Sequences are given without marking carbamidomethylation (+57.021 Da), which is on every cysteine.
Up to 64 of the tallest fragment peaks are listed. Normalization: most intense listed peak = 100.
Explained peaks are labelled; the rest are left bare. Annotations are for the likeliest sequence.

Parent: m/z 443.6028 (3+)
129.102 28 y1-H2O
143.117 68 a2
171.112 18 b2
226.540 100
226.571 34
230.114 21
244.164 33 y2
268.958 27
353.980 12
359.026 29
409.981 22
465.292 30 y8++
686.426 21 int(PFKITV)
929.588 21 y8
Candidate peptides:
1. GLTQPFKITVPK, 90%
PTMs: none; Molecular formula: C63H105N15O16; Calculated mass: 1327.7864 Da; Error: +0.1 ppm; Matched intensity: 47%; Cleavages seen: 3 of 11

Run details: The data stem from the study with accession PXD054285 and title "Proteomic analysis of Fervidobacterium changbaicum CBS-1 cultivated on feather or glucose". organism=Fervidobacterium changbaicum. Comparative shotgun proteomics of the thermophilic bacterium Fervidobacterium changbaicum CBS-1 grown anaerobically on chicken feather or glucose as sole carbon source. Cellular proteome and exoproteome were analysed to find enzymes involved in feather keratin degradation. Sample details: strain: CBS-1; genome: CP026721. The protein sample was treated with trypsin for digestion. Tandem mass spectra were obtained on Orbitrap Exploris 480.